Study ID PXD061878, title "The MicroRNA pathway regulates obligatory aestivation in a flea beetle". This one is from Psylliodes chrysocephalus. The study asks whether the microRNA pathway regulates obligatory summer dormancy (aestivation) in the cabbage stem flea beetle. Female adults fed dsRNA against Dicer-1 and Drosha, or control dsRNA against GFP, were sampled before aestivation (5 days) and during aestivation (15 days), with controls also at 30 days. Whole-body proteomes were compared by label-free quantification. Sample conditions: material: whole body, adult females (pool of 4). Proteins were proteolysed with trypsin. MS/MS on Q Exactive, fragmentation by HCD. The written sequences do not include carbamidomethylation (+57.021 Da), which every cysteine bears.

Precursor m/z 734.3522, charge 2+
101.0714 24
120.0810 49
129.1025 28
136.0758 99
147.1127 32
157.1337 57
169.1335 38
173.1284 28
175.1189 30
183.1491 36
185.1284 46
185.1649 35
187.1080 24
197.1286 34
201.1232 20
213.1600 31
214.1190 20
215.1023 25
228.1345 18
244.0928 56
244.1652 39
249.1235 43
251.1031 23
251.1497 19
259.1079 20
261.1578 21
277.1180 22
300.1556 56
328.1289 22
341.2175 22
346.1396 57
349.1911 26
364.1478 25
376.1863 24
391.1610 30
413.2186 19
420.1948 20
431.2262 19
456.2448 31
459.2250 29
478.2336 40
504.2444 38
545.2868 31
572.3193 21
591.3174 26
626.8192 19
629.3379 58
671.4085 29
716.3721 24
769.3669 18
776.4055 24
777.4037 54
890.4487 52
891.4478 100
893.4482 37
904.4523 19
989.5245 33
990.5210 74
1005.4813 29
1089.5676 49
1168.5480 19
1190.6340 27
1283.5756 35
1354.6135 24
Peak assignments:
mz,ion
147.1127,y1
349.1911,y3
478.2336,y4
591.3174,y5
777.4037,y6
891.4478,y7
1005.4813,y8
1168.5480,y9
1283.5756,y10
1354.6135,y11
185.1284,b2
300.1556,b3
129.1025,y1-H2O
157.1337,a2
136.0758,Imm-Y
Candidate: IADYNNWLEAMK (0.99)
PTMs: none
Formula: C66H98N16O20S
Backbone bonds with an ion: 10 of 11
Source protein: KASH domain-containing protein (PSYICH_LOCUS12718, A0A9P0D983)
Residues: 616-627
Organism: Psylliodes chrysocephalus
Observed mass: 1466.690 Da
Order taken from the database: A10-M11